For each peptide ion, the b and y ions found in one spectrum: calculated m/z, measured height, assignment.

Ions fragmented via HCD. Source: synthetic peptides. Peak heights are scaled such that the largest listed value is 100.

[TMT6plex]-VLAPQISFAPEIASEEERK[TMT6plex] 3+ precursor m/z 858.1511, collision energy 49
266.692 2 y2^2+
329.239 82 b1
376.276 17 y1
442.323 72 b2
513.360 100 b3
532.377 6 y2
610.413 3 b4
661.419 6 y3
708.880 1 y10^2+
738.471 27 b5
790.462 3 y4
851.555 2 b6
938.587 2 b7
1006.537 3 y6
1077.574 4 y7
1190.658 4 y8
1319.700 1 y9
1416.753 6 y10
1487.790 2 y11

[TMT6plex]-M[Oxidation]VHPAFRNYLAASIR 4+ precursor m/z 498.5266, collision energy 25
175.119 8 y1
259.158 1 y5^2+
288.203 1 y2
307.170 30 b3^2+
355.696 1 b4^2+
362.202 1 b7^3+
375.235 3 y3
391.215 2 b5^2+
400.217 2 b8^3+
446.272 11 y4
454.253 1 y8^2+
454.571 6 b9^3+
460.258 70 y12^3+
476.274 17 b2
492.266 10 b10^3+
505.944 2 y13^3+
515.945 5 b11^3+
517.309 25 y5
539.624 2 b12^3+
568.634 3 b13^3+
605.838 14 y10^2+
613.333 31 b3
630.393 3 y6
641.357 15 y11^2+
681.353 5 b9^2+
689.883 100 y12^2+
737.895 2 b10^2+
758.413 1 y13^2+
793.457 2 y7
852.448 3 b13^2+
907.500 1 y8

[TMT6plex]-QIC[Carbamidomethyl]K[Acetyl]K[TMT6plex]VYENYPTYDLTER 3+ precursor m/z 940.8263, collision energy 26
175.119 54 y1
304.162 3 y2
358.229 41 b1
405.209 8 y3
471.313 19 b2
497.746 5 y8^2+
518.293 100 y4
579.857 38 b5^2+
629.391 63 b6^2+
631.344 5 b3
633.320 7 y5
710.923 39 b7^2+
775.444 51 b8^2+
796.384 6 y6
801.449 4 b4
832.466 45 b9^2+
897.431 4 y7
913.997 78 b10^2+
994.484 52 y8
1010.515 3 y14^2+
1095.568 6 y15^2+
1152.093 24 b14^2+
1157.547 10 y9
1175.583 3 y16^2+
1208.635 3 b15^2+
1232.125 7 y17^2+
1271.590 12 y10
1323.680 6 b17^2+
1400.633 7 y11
1563.696 4 y12

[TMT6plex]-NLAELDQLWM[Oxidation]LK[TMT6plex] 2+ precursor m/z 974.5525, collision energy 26
344.213 32 b1
376.276 57 y1
457.297 43 b2
489.360 32 y2
528.334 39 b3
636.395 25 y3
657.377 50 b4
770.461 32 b5
822.474 36 y4
885.488 100 b6
935.559 18 y5
1013.547 29 b7
1063.617 50 y6
1126.631 39 b8
1178.644 18 y7
1291.728 18 y8
1312.710 18 b9
1420.771 11 y9
1459.745 11 b10
1491.808 11 y10
1572.829 11 b11

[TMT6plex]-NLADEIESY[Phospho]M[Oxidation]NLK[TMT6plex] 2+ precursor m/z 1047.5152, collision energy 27
344.213 22 b1
376.276 84 y1
457.297 35 b2
489.360 17 y2
528.334 35 b3
643.361 100 b4
750.438 7 y4
772.404 36 b5
885.488 42 b6
993.468 17 y5
1014.531 45 b7
1080.500 34 y6
1101.562 11 b8
1209.542 14 y7
1322.626 13 y8
1451.669 26 y9
1637.733 12 y11
1718.755 13 b12

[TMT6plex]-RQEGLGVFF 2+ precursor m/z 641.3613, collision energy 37
166.086 24 y1
313.155 40 y2
350.701 8 b4^2+
386.271 8 b1
407.243 10 b5^2+
435.753 100 b6^2+
485.288 61 b7^2+
558.822 29 b8^2+
643.372 10 b3
700.394 8 b4
813.478 10 b5
870.500 82 b6
969.568 45 b7
1116.636 8 b8

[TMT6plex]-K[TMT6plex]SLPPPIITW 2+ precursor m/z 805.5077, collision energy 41
205.097 28 y1
306.145 30 y2
491.328 45 b5^2+
539.855 21 b6^2+
587.428 38 b1
596.397 25 b7^2+
674.460 79 b2
726.419 9 y6
787.544 100 b3
823.471 4 y7
884.597 13 b4
1191.786 9 b7

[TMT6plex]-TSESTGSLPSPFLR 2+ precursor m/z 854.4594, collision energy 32
175.119 100 y1
288.203 10 y2
331.218 63 b1
418.250 33 b2
435.271 2 y3
532.324 28 y4
547.292 59 b3
619.356 6 y5
634.325 26 b4
689.354 2 y13^2+
716.409 66 y6
735.372 21 b5
792.394 17 b6
829.493 15 y7
879.426 66 b7
916.525 9 y8
973.547 25 y9
992.510 81 b8
1074.594 17 y10
1089.562 3 b9
1161.626 34 y11
1176.595 27 b10
1273.647 2 b11
1290.669 13 y12
1377.701 34 y13
1420.716 7 b12
1533.800 15 b13

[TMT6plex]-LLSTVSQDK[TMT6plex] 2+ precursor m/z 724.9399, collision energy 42
343.254 100 b1
376.276 86 y1
456.338 38 b2
491.303 15 y2
543.370 26 b3
619.361 8 y3
644.418 23 b4
706.393 20 y4
743.486 9 b5
805.462 6 y5
830.518 5 b6
906.509 5 y6
958.577 2 b7
993.541 7 y7
1073.604 4 b8
1106.625 4 y8

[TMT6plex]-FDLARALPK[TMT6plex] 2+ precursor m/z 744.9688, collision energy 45
376.276 50 y1
377.239 16 b1
416.748 7 b5^2+
442.798 2 y6^2+
452.266 2 b6^2+
473.328 100 y2
492.266 96 b2
499.340 17 y7^2+
556.853 2 y8^2+
586.413 11 y3
605.350 35 b3
657.450 10 y4
676.387 30 b4
832.488 23 b5
903.525 7 b6
997.672 13 y7
1016.609 6 b7
1112.699 2 y8
1113.662 3 b8

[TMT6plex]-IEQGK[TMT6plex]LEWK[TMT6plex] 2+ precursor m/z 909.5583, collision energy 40
343.254 63 b1
376.276 100 y1
472.297 81 b2
507.821 13 b5^2+
562.355 95 y2
600.355 35 b3
628.884 21 b7^2+
657.377 29 b4
673.913 11 y7^2+
691.398 42 y3
804.482 52 y4
1014.635 63 b5
1127.719 27 b6
1218.761 37 y6
1256.761 57 b7
1475.862 17 y8

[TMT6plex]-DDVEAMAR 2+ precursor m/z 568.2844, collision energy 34
175.119 85 y1
246.156 7 y2
345.197 23 b1
377.197 5 y3
448.234 68 y4
460.224 91 b2
577.276 11 y5
676.345 83 y6
688.335 83 b4
759.372 100 b5
791.372 39 y7
890.413 65 b6
961.450 39 b7